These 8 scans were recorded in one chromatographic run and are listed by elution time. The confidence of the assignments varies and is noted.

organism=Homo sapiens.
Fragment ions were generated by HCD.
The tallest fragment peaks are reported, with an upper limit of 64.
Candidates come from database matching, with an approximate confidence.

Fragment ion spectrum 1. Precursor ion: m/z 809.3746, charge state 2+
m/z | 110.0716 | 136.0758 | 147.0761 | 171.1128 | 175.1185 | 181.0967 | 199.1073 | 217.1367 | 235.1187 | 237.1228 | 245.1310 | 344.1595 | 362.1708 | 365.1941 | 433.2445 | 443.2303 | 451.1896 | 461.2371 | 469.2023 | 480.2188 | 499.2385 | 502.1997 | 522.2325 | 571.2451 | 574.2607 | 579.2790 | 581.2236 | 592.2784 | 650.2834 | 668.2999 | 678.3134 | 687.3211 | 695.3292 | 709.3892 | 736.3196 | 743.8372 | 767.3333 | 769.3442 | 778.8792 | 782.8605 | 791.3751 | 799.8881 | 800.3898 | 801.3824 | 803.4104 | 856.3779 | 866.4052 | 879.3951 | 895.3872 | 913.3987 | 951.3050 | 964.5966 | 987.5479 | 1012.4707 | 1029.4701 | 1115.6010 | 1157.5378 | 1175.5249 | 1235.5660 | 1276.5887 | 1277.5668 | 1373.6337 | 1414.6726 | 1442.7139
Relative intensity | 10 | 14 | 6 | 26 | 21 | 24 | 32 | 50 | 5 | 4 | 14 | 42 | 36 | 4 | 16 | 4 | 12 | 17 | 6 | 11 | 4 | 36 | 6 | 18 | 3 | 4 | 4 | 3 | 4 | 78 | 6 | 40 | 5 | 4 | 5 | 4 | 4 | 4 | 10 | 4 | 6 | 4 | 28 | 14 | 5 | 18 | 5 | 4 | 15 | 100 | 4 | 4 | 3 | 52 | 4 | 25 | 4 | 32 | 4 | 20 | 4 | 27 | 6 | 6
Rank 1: MLPTYVGSTPHGTEQ
P(correct): 0.90
Formula: C70H108N18O24S
Calculated monoisotopic mass: 1616.7505 Da
Share of listed intensity explained: 70%
Taxon: Homo sapiens
Fragment assignments: 110.0716: imm H; 136.0758: imm Y; 147.0761: y(1); 171.1128: internal PT-CO; 181.0967: internal PT-H2O; 199.1073: internal PT; 217.1367: a(2); 235.1187: internal PH; 245.1310: b(2); 344.1595: internal PTY-H2O; 362.1708: internal PTY; 443.2303: b(4); 461.2371: internal PTYV; 522.2325: internal PHGTE; 571.2451: y(5); 650.2834: y(6)-H2O; 668.2999: y(6); 678.3134: y(13)-H2O^2; 687.3211: y(13)^2; 769.3442: y(7); 856.3779: y(8); 895.3872: y(9)-H2O; 913.3987: y(9); 1012.4707: y(10); 1175.5249: y(11); 1276.5887: y(12); 1373.6337: y(13)

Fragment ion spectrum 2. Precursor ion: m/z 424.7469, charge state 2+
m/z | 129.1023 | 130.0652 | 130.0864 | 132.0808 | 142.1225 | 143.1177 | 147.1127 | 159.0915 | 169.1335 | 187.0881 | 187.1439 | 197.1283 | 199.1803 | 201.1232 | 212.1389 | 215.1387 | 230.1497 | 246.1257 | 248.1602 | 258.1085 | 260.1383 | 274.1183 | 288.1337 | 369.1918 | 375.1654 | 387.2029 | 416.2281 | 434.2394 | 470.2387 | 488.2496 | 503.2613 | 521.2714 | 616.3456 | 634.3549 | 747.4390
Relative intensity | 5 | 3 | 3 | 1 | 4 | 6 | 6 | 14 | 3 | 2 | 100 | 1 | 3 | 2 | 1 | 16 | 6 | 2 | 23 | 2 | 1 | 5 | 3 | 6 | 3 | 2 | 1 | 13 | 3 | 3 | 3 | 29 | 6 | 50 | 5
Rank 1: TLISWTK
P(correct): 0.99
Formula: C40H65N9O11
Calculated monoisotopic mass: 847.4804 Da
Share of listed intensity explained: 92%
Taxon: Homo sapiens
Fragment assignments: 129.1023: y(1)-H2O; 130.0864: y(1)-NH3; 147.1127: y(1); 159.0915: imm W; 187.1439: a(2); 197.1283: b(2)-H2O; 201.1232: internal IS; 215.1387: b(2); 230.1497: y(2)-H2O; 246.1257: internal SW-CO; 248.1602: y(2); 260.1383: internal WT-CO; 274.1183: internal SW; 288.1337: internal WT; 369.1918: internal ISW-H2O; 375.1654: internal SWT; 387.2029: internal ISW; 416.2281: y(3)-H2O; 434.2394: y(3); 488.2496: internal ISWT; 503.2613: y(4)-H2O; 521.2714: y(4); 616.3456: y(5)-H2O; 634.3549: y(5); 747.4390: y(6)

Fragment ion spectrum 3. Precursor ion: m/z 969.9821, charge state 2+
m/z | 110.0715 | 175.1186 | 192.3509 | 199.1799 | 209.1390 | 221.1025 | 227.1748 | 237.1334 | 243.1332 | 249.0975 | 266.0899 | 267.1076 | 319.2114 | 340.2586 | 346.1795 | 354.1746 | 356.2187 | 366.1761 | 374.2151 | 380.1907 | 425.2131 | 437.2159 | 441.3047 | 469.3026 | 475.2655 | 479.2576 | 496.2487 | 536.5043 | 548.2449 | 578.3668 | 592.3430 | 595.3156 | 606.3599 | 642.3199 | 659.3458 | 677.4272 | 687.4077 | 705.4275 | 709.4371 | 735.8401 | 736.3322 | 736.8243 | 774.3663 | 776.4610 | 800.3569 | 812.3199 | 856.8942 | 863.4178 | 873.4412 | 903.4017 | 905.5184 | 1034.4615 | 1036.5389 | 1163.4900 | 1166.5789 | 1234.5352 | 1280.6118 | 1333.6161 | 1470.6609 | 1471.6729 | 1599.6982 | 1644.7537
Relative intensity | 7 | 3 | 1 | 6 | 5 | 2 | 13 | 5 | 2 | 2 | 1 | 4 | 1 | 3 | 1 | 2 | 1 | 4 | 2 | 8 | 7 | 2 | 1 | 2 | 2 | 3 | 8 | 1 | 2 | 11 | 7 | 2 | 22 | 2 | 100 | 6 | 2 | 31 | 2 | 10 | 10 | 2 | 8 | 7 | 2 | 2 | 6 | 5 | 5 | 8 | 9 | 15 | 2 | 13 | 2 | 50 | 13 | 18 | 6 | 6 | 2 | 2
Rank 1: ILLEHVAEMEDPSTGAAR
P(correct): 0.99
Formula: C82H135N23O29S
Calculated monoisotopic mass: 1937.9517 Da
Share of listed intensity explained: 86%
Taxon: Homo sapiens
Fragment assignments: 110.0715: imm H; 175.1186: y(1); 199.1799: a(2); 209.1390: internal HV-CO; 227.1748: b(2); 237.1334: internal HV; 243.1332: internal LE; 249.0975: internal EH-H2O; 267.1076: internal EH; 340.2586: b(3); 356.2187: internal LLE; 366.1761: internal EHV; 374.2151: y(4); 380.1907: internal LEH; 437.2159: internal EHVA; 441.3047: a(4); 469.3026: b(4); 475.2655: y(5); 479.2576: internal LEHV; 578.3668: a(5); 606.3599: b(5); 642.3199: y(7)-NH3; 659.3458: y(7); 687.4077: b(6)-H2O; 705.4275: b(6); 735.8401: y(14)^2; 774.3663: y(8); 776.4610: b(7); 800.3569: y(15)^2; 856.8942: y(16)^2; 903.4017: y(9); 905.5184: b(8); 1034.4615: y(10); 1036.5389: b(9); 1163.4900: y(11); 1234.5352: y(12); 1280.6118: b(11); 1333.6161: y(13); 1470.6609: y(14); 1471.6729: y(14) iso1; 1599.6982: y(15)

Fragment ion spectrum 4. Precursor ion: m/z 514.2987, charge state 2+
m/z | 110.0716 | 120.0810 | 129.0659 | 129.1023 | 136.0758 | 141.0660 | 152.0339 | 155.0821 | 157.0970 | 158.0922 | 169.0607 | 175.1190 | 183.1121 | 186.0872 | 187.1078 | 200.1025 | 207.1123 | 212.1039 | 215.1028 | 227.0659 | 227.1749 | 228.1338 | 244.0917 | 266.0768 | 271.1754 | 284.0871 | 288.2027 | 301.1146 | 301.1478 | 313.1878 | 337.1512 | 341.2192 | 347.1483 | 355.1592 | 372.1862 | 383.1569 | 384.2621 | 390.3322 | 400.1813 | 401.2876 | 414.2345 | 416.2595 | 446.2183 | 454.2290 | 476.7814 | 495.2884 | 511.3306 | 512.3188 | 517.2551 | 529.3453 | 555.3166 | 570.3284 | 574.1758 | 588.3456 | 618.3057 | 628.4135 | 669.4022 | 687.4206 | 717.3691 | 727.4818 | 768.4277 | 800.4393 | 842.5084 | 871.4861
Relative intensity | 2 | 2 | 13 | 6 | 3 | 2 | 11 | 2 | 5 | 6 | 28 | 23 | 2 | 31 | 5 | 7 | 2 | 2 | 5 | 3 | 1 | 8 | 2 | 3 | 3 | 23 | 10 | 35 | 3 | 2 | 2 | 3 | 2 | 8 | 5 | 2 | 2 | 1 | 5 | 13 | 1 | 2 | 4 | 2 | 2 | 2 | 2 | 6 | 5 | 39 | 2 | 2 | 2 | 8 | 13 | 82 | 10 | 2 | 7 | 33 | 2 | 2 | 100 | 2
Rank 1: GQDVVQLLR
P(correct): 0.99
Formula: C44H78N14O14
Calculated monoisotopic mass: 1026.5822 Da
Share of listed intensity explained: 76%
Taxon: Homo sapiens
Fragment assignments: 158.0922: a(2); 169.0607: b(2)-NH3; 175.1190: y(1); 186.0872: b(2); 187.1078: internal DV-CO; 215.1028: internal DV; 227.1749: internal LL; 228.1338: internal VQ; 244.0917: internal QD; 271.1754: y(2)-NH3; 284.0871: b(3)-NH3; 288.2027: y(2); 301.1146: b(3); 341.2192: internal VQL; 372.1862: a(4); 383.1569: b(4)-NH3; 384.2621: y(3)-NH3; 400.1813: b(4); 401.2876: y(3); 476.7814: y(8)-H2O^2; 512.3188: y(4)-NH3; 529.3453: y(4); 628.4135: y(5); 727.4818: y(6); 842.5084: y(7)

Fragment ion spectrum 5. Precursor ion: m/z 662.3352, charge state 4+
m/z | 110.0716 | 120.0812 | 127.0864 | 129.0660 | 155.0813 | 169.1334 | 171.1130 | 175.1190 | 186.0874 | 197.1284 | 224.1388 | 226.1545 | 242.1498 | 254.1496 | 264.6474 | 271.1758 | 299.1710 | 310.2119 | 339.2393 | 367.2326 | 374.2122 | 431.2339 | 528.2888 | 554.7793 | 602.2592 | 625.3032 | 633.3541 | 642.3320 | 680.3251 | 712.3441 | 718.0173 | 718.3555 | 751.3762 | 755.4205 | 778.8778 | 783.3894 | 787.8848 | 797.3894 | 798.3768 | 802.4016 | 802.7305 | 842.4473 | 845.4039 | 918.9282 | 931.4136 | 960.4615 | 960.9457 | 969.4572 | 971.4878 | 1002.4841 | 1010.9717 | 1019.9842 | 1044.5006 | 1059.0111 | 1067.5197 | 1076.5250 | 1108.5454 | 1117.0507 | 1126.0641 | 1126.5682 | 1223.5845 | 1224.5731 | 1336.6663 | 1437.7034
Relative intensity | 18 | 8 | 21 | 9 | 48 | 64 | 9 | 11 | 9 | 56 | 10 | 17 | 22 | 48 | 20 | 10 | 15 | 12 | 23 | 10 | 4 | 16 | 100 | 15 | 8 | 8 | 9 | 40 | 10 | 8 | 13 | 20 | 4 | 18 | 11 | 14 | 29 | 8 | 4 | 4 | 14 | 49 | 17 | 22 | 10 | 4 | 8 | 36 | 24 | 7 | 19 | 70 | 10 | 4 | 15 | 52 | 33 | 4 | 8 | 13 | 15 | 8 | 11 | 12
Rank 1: GALGPVLTTFDHTLDHESLNPGAQR
P(correct): 0.99
Formula: C115H180N34O38
Calculated monoisotopic mass: 2645.3198 Da
Share of listed intensity explained: 89%
Taxon: Homo sapiens
Fragment assignments: 110.0716: imm H; 120.0812: imm F; 127.0864: internal GP-CO; 129.0660: b(2); 155.0813: internal GP; 169.1334: internal PV-CO; 171.1130: internal LG; 175.1190: y(1); 197.1284: internal PV; 224.1388: b(3)-H2O; 242.1498: b(3); 254.1496: internal GPV; 264.6474: y(5)^2; 271.1758: a(4); 299.1710: b(4); 310.2119: internal PVL; 367.2326: internal LGPV; 374.2122: y(3); 431.2339: y(4); 528.2888: y(5); 554.7793: y(10)^2; 625.3032: y(6)-NH3; 642.3320: y(6); 680.3251: y(18)^3; 718.0173: y(19)^3; 718.3555: y(19)^3 iso1; 755.4205: y(7); 778.8778: y(14)-H2O^2; 783.3894: y(21)^3; 787.8848: y(14)^2; 802.4016: y(22)^3; 842.4473: y(8); 845.4039: y(15)^2; 918.9282: y(16)^2; 960.4615: y(17)-H2O^2; 960.9457: y(17)-NH3^2; 969.4572: y(17)^2; 971.4878: y(9); 1010.9717: y(18)-H2O^2; 1019.9842: y(18)^2; 1067.5197: y(19)-H2O^2; 1076.5250: y(19)^2; 1108.5454: y(10); 1117.0507: y(20)-H2O^2; 1126.0641: y(20)^2; 1126.5682: y(20)^2 iso1; 1223.5845: y(11); 1336.6663: y(12); 1437.7034: y(13)

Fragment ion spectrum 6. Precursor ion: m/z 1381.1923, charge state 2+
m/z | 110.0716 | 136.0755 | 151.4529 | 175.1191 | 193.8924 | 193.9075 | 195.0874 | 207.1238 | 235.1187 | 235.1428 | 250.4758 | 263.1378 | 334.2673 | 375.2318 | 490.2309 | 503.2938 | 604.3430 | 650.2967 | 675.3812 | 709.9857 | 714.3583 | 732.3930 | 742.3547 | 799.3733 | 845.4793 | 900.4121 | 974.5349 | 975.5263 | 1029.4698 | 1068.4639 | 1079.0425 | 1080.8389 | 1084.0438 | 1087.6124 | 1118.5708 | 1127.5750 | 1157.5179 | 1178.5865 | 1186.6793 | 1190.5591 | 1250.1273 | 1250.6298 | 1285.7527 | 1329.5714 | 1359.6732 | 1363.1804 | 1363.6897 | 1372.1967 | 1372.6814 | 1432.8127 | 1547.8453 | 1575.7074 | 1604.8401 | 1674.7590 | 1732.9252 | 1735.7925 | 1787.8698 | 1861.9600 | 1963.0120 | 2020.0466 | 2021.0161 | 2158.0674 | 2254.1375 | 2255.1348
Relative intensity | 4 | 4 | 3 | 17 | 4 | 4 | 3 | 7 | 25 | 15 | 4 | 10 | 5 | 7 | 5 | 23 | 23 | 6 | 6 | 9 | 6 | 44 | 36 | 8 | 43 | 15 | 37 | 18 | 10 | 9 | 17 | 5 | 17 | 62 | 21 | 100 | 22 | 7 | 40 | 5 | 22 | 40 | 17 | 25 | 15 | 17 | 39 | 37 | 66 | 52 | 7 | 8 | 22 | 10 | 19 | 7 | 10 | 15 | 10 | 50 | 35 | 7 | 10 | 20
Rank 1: YVGSTPHGTEQGDFVVLELGATGASLR
P(correct): 0.99
Formula: C121H189N33O41
Calculated monoisotopic mass: 2760.3719 Da
Share of listed intensity explained: 84%
Taxon: Homo sapiens
Fragment assignments: 110.0716: imm H; 136.0755: imm Y; 175.1191: y(1); 195.0874: internal HG; 207.1238: internal PH-CO; 235.1187: internal PH; 235.1428: a(2); 263.1378: b(2); 375.2318: y(3); 490.2309: b(5)-H2O; 503.2938: y(5); 604.3430: y(6); 675.3812: y(7); 714.3583: a(7); 732.3930: y(8); 742.3547: b(7); 799.3733: b(8); 845.4793: y(9); 900.4121: b(9); 974.5349: y(10); 1029.4698: b(10); 1079.0425: y(21)^2; 1087.6124: y(11); 1118.5708: y(22)-H2O^2; 1127.5750: y(22)^2; 1157.5179: b(11); 1186.6793: y(12); 1250.1273: y(25)^2; 1250.6298: y(25)^2 iso1; 1285.7527: y(13); 1329.5714: b(13); 1372.1967: precursor-H2O^2; 1372.6814: precursor-NH3^2; 1432.8127: y(14); 1547.8453: y(15); 1575.7074: b(15); 1604.8401: y(16); 1674.7590: b(16); 1732.9252: y(17); 1787.8698: b(17); 1861.9600: y(18); 1963.0120: y(19); 2020.0466: y(20); 2158.0674: b(21); 2254.1375: y(22); 2255.1348: y(22) iso1

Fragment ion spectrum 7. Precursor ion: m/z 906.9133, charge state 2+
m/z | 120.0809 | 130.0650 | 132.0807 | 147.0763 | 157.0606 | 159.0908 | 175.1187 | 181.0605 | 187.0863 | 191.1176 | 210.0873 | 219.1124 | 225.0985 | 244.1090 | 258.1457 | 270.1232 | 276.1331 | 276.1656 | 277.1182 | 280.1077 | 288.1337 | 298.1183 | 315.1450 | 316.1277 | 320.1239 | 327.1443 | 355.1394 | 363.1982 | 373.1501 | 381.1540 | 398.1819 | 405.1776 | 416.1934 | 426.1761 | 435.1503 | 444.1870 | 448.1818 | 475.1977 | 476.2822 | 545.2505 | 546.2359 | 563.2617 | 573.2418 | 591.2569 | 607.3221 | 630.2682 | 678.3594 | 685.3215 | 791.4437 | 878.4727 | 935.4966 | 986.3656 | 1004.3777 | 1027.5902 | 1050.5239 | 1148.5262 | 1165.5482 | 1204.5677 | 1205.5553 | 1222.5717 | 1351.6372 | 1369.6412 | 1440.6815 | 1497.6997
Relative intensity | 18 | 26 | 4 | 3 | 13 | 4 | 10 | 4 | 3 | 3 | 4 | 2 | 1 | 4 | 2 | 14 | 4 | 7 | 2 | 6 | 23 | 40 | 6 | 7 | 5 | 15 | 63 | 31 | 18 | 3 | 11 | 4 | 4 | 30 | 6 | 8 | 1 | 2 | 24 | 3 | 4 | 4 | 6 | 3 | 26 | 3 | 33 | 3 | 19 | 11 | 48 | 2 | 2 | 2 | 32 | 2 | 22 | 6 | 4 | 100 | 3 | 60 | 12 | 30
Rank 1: EWGAFGDDGSLAMLSTR
P(correct): 0.99
Formula: C78H117N21O27S
Calculated monoisotopic mass: 1811.8148 Da
Share of listed intensity explained: 85%
Taxon: Homo sapiens
Fragment assignments: 120.0809: imm F; 159.0908: imm W; 175.1187: y(1); 191.1176: internal AF-CO; 219.1124: internal AF; 244.1090: internal WG; 258.1457: internal GSL; 276.1331: internal GAF; 276.1656: y(2); 288.1337: a(2); 298.1183: b(2)-H2O; 315.1450: internal WGA; 316.1277: b(2); 320.1239: internal FGD; 355.1394: b(3)-H2O; 363.1982: y(3); 373.1501: b(3); 416.1934: a(4); 426.1761: b(4)-H2O; 435.1503: internal FGDD; 444.1870: b(4); 476.2822: y(4); 563.2617: a(5); 573.2418: b(5)-H2O; 591.2569: b(5); 607.3221: y(5); 630.2682: b(6)-H2O; 678.3594: y(6); 685.3215: y(13)^2; 791.4437: y(7); 878.4727: y(8); 935.4966: y(9); 1004.3777: b(10)-H2O; 1050.5239: y(10); 1148.5262: y(11)-NH3; 1165.5482: y(11); 1204.5677: y(12)-H2O; 1205.5553: y(12)-NH3; 1222.5717: y(12); 1351.6372: y(13)-H2O; 1369.6412: y(13); 1440.6815: y(14); 1497.6997: y(15)

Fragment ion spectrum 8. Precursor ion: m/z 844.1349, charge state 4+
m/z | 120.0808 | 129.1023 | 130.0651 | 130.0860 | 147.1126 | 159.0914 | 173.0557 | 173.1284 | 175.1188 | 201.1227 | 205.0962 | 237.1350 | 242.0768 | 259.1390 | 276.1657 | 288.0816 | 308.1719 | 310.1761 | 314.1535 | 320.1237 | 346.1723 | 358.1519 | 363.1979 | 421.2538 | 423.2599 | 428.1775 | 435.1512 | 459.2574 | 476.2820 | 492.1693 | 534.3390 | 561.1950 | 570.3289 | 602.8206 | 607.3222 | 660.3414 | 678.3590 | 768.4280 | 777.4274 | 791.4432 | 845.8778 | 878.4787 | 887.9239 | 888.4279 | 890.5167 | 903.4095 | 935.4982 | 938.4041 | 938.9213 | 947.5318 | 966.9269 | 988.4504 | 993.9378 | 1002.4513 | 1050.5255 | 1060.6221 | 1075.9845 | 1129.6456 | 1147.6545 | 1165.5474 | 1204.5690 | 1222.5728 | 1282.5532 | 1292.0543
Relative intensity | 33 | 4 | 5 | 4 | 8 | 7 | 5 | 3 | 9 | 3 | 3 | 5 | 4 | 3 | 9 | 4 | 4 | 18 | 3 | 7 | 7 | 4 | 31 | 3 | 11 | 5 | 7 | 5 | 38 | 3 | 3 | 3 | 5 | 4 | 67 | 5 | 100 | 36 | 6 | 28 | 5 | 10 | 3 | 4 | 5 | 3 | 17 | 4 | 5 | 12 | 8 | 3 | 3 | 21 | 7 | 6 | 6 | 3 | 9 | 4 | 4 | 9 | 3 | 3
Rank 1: VAGVPGDSGRM[+15.9949]C[+57.0215]INMEWGAFGDDGSLAMLSTR
P(correct): 0.45
Other contenders: VAGVPGDSGRMC[+57.0215]INM[+15.9949]EWGAFGDDGSLAMLSTR (0.40)
These differ only in where the modification sits.
Taxon: Homo sapiens
Fragment assignments, taking the likeliest candidate: 120.0808: imm F; 159.0914: imm W; 173.0557: internal GD; 173.1284: internal SL-CO; 175.1188: y(1); 201.1227: internal SL; 205.0962: internal FG; 259.1390: y(2)-NH3; 276.1657: y(2); 288.0816: internal GDD; 320.1237: internal FGD; 346.1723: y(3)-NH3; 363.1979: y(3); 435.1512: internal FGDD; 459.2574: y(4)-NH3; 476.2820: y(4); 607.3222: y(5); 678.3590: y(6); 791.4432: y(7); 845.8778: b(16)^2; 878.4787: y(8); 935.4982: y(9); 993.9378: b(19)-H2O^2; 1050.5255: y(10); 1165.5474: y(11); 1204.5690: y(12)-H2O; 1222.5728: y(12)